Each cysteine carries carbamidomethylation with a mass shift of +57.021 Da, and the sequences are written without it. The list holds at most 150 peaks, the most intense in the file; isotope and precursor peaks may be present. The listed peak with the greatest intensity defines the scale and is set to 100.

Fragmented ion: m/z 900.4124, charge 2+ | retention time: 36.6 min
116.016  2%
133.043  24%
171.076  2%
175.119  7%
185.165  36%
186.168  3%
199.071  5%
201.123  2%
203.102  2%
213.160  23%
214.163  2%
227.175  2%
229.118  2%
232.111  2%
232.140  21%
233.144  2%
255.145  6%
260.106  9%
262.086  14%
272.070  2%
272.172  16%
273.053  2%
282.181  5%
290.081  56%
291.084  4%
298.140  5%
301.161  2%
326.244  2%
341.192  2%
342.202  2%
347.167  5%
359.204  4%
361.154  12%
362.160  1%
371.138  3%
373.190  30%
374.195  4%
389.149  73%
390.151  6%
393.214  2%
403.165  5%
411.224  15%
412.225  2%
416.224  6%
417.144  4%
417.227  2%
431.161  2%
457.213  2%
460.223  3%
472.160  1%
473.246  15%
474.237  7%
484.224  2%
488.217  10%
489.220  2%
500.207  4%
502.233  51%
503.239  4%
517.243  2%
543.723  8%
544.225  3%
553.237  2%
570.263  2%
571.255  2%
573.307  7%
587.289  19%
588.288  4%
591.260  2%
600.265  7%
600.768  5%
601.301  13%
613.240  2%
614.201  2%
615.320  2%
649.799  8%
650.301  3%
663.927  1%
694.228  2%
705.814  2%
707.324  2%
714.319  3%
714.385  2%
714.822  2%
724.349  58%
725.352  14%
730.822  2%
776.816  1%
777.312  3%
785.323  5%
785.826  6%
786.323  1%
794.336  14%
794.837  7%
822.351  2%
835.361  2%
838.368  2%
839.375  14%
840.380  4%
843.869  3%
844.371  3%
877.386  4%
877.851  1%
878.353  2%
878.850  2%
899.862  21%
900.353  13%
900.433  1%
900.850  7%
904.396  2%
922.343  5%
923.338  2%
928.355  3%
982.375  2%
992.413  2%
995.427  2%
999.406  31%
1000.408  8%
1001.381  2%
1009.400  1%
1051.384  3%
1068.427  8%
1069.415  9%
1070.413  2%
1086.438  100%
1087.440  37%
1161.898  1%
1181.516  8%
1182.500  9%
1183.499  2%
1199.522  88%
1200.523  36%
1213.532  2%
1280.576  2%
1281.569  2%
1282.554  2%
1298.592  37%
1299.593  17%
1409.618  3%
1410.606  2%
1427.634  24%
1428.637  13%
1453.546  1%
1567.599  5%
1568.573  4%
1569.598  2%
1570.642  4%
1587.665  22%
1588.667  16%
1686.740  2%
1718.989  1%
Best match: IVCEVLSCDHNGGSPR, 0.99
Modified residues: only the fixed ones
Theoretical neutral mass: 1798.8091 Da
Precursor error: +0.7 ppm
Share of listed intensity explained: 85%
Source protein: Ropporin-1A (ROPN1, Q9HAT0)
Taxon: Homo sapiens
Neutral mass: 1798.810 Da
Fragment ions:
1086.438 y10
1199.522 y11
389.149 int VCE
724.349 y7
290.081 int CE
502.233 b4
1087.440 y10 13C
1298.592 y12
185.165 a2
1200.523 y11 13C
999.406 y9
373.190 b3
133.043 C(cam) immonium
1427.634 y13
213.160 b2
1587.665 y14
587.289 y6
1299.593 y12 13C
1588.667 y14 13C
272.172 y2
473.246 y5
262.086 int CE-CO
794.336 y14^2
839.375 y8
725.352 y7 13C
1428.637 y13 13C
601.301 b5
361.154 int LSC
488.217 int VCEV
1182.500 y11-NH3
260.106 int VC
1069.415 y10-NH3
1181.516 y11-H2O
543.723 y10^2
1068.427 y10-H2O
649.799 y12^2
1000.408 y9 13C
600.265 y11^2
175.119 y1
794.837 y14^2 13C
573.307 a5
474.237 a4
785.826 y14-NH3^2
255.145 y2-NH3
390.151 int VCE 13C
416.224 y4
600.768 y11^2 13C
785.323 y14-H2O^2
503.239 b4 13C
588.288 y6 13C
840.380 y8 13C
359.204 y3
374.195 b3 13C
291.084 int CE 13C
1570.642 y14-NH3
500.207 y9^2
544.225 y10^2 13C
371.138 int VCE-H2O
714.319 y13^2
460.223 int VLSC
843.869 y15^2
650.301 y12^2 13C
186.168 a2 13C
1409.618 y13-H2O
844.371 y15^2 13C
705.814 y13-NH3^2
1070.413 y10-NH3 13C
591.260 y11-H2O^2
982.375 y9-NH3
1280.576 y12-H2O
707.324 y7-NH3
229.118 int EV
570.263 y6-NH3
417.227 y4 13C
714.385 b6
484.224 b4-H2O
1281.569 y12-H2O 13C
822.351 y8-NH3
1183.499 y11-NH3 13C
1213.532 b10
342.202 int EVL
714.822 y13^2 13C
489.220 int VCEV 13C
201.123 int LS
214.163 b2 13C
232.111 int VC-CO
835.361 y15-NH3^2
341.192 y3-H2O
272.070 int CE-H2O
1686.740 y15
786.323 y14-NH3^2 13C
362.160 int LSC 13C

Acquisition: Taxonomy: Homo sapiens. The digest was prepared with trypsin. Frag. method: HCD.